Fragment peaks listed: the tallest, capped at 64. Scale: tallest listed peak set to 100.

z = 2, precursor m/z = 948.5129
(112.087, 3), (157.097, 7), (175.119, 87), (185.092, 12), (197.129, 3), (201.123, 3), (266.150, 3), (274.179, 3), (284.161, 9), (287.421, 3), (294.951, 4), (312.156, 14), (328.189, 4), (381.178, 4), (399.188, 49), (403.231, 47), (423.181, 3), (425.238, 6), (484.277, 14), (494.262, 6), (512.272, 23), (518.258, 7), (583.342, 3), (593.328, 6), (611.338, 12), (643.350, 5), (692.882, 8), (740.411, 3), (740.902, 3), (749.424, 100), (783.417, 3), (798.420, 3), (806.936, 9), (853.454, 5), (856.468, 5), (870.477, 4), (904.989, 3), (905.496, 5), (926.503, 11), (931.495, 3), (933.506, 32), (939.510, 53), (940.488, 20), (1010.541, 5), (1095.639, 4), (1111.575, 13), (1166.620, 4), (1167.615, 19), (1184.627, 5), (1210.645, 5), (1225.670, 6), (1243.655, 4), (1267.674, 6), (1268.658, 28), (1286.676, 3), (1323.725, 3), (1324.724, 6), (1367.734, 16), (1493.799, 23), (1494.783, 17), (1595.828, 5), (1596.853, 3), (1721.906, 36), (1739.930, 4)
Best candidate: SPVDIVTGGISPVRDLDR (99%)
Modifications: none
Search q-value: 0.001
Protein: Lipopolysaccharide-responsive and beige-like anchor protein (Lrba, E9Q3Y4)
Residues: 1487-1504
Species: Mus musculus
Neutral mass: 1895.011 Da
Fragment ions:
immonium R-NH3	112.087
a(2)	157.097
y(1)	175.119
b(2)	185.092
internal PV	197.129
internal VT	201.123
b(3)-H2O	266.150
b(3)	284.161
internal PVD	312.156
internal VDI	328.189
b(4)-H2O	381.178
b(4)	399.188
y(3)	403.231
internal PVDI	425.238
a(5)	484.277
b(5)-H2O	494.262
b(5)	512.272
y(4)	518.258
a(6)	583.342
b(6)-H2O	593.328
b(6)	611.338
y(12)(2+)	643.350
y(13)(2+)	692.882
y(14)-H2O(2+)	740.411
y(14)(2+)	749.424
y(15)-NH3(2+)	798.420
y(15)(2+)	806.936
y(7)-NH3	853.454
y(16)(2+)	856.468
y(7)	870.477
y(17)(2+)	904.989
y(17)(2+) M+1	905.496
b(10)	939.510
y(8)-NH3	940.488
y(11)-H2O	1166.620
y(11)-NH3	1167.615
y(12)-H2O	1267.674
y(12)-NH3	1268.658
y(13)-NH3	1367.734
b(15)	1493.799
y(15)-NH3	1595.828
b(17)	1721.906

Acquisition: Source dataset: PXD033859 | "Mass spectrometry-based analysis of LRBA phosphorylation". The sample derives from Mus musculus. Anti-Myc bead pull-down, SDS-PAGE gel band excision, reduction/alkylation, digestion with trypsin, chymotrypsin or elastase, C18 nanoLC, Orbitrap Fusion Lumos data-dependent MS/MS. Conditions of this sample: strain: HEK293T; extract: trypsin digest. Proteins were digested with trypsin. Mass spectrometer used: Orbitrap Fusion Lumos.